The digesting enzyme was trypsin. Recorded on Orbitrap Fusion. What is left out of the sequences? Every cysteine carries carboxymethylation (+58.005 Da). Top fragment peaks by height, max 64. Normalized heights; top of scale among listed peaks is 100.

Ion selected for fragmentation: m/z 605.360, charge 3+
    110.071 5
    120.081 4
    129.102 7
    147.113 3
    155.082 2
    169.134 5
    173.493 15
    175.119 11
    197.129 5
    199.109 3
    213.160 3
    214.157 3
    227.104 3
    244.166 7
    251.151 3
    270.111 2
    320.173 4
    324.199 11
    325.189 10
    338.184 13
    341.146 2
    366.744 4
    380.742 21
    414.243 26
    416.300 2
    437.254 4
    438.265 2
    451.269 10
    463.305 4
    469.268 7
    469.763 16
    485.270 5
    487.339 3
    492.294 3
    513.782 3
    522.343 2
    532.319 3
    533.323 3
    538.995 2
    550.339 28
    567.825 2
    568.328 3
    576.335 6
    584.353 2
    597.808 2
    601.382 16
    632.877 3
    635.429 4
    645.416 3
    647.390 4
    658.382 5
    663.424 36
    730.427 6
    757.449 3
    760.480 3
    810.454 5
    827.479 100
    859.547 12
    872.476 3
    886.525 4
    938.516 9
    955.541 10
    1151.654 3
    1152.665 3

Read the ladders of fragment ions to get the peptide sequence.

At charge 3+, a precursor m/z of 605.360 gives a neutral mass of 1813.058 Da.

Reading the y ions from the C-terminus, with water plus a proton (19.018) as the start:
y1 175.119: +156.101 = R
y3 416.300: +241.181 = a mass that would fit K + L/I
y4 487.339: +71.039 = A
y5 601.382: +114.043 = N
y6 730.427: +129.045 = E
y7 827.479: +97.052 = P
y8 955.541: +128.062 = Q
y10 1151.654: +196.113 = a mass that would fit P + V
Gap between the last y ion and the whole peptide (MH+): 662.41 = an unresolved gap

For the b series, read from the N-terminus and start from a proton (1.007):
b? 338.184: +337.177 = an unresolved gap
b? 451.269: +113.085 = L/I
b? 550.339: +99.070 = V
b? 663.424: +113.085 = L/I
b? 760.480: +97.056 = P
b? 859.547: +99.067 = V

Sequence with mass gaps: <337.177>LVLPVQPENA<241.181>R. L stands for leucine or isoleucine, which have the same mass.

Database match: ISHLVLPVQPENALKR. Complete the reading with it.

337.177: ISH, 337.175 by calculation
241.181: LK, 241.179 by calculation
Peptide mass: 1813.057 Da (calculated).

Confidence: high
Peaks accounted for: {"Imm-H": 110.071, "int(PV-CO)": 169.134, "y1": 175.119, "int(PV)": 197.129, "int(PE-CO)": 199.109, "int(LV)": 213.160, "int(PE)": 227.104, "int(HL)": 251.151, "b3-H2O": 320.173, "int(PVQ)": 325.189, "b3": 338.184, "int(PEN)": 341.146, "b7++": 380.742, "y7++": 414.243, "y3": 416.300, "int(SHLV)": 437.254, "b4": 451.269, "int(HLVL)": 463.305, "y8-H2O++": 469.268, "y8-NH3++": 469.763, "y4": 487.339, "a5": 522.343, "b5": 550.339, "y10-NH3++": 567.825, "y10-NH3++ isotope": 568.328, "y10++": 576.335, "y5-NH3": 584.353, "y5": 601.382, "y11++": 632.877, "a6": 635.429, "b6-H2O": 645.416, "b6": 663.424, "y6": 730.427, "b7": 760.480, "y7-NH3": 810.454, "y7": 827.479, "b8": 859.547, "y8-NH3": 938.516, "y8": 955.541, "y10": 1151.654, "y10 isotope": 1152.665}